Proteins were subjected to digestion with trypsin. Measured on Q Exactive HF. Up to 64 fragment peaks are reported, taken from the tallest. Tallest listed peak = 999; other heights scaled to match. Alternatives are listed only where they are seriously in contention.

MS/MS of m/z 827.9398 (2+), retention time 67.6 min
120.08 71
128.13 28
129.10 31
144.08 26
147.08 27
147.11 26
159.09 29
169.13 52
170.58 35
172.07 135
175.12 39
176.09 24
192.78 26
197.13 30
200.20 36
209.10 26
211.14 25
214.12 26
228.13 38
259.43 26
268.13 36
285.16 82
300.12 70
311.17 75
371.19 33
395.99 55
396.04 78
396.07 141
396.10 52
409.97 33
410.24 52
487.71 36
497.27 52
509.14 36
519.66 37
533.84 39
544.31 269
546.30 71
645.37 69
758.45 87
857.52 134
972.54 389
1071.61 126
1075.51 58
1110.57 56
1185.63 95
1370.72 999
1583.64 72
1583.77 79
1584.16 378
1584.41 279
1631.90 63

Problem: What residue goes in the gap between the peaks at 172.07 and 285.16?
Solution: The match is leucine or isoleucine (L/I): gap 113.09, residue mass 113.08.

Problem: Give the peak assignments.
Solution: y1 175.12; y5 546.30; y6 645.37; y7 758.45; y8 857.52; y9 972.54; y10 1071.61; y13 1370.72; b2 172.07; b3 285.16; b3-NH3 268.13; a2 144.08; int(LP) 211.14; int(VN) 214.12; int(NL) 228.13; int(PSD) 300.12

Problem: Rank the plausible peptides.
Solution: NGLPSDVDVIVNLSGR
ID confidence: almost certain